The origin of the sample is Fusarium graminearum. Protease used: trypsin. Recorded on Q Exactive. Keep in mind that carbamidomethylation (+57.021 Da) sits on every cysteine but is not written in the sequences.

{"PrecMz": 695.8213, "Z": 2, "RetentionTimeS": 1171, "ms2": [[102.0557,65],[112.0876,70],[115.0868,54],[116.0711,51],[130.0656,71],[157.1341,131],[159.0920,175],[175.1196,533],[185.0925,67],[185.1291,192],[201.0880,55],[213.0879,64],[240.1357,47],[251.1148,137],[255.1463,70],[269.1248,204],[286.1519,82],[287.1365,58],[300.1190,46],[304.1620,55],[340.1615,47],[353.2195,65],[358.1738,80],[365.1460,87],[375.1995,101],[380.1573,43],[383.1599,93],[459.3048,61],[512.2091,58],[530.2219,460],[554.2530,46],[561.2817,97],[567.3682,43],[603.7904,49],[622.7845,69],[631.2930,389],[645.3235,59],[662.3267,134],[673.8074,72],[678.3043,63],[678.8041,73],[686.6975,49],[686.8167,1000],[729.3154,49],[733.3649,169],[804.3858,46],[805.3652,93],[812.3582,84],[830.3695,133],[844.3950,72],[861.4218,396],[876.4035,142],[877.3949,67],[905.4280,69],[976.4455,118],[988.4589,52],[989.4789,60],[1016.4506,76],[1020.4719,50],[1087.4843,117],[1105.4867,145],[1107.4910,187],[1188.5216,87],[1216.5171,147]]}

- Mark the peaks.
  p-H2O^2+ 686.8167; y1 175.1196; b4 530.2219; y7 861.4218; b2-NH3 269.1248; imm. W 159.0920; y6 733.3649; b10 1216.5171; y9 1105.4867; y5 662.3267; b7 830.3695; y8 976.4455; b9 1087.4843; y3 375.1995; y4 561.2817; b7-H2O 812.3582; b2 286.1519; y3-NH3 358.1738; b8 1016.4506; y7-NH3 844.3950; imm. R-NH3 112.0876; y10-NH3^2+ 622.7845; a1 102.0557; b4-H2O 512.2091; y2-NH3 287.1365; y2 304.1620; AE internal 201.0880; b6 729.3154

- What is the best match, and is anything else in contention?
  {"EREDQATWAER": "99%"}

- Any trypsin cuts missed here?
  After R2; 1 in total.

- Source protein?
  NADH-ubiquinone oxidoreductase 29.9 kDa subunit (FUG_LOCUS511940, A0A2H3H8F2, Gibberella zeae), residues 150 to 160.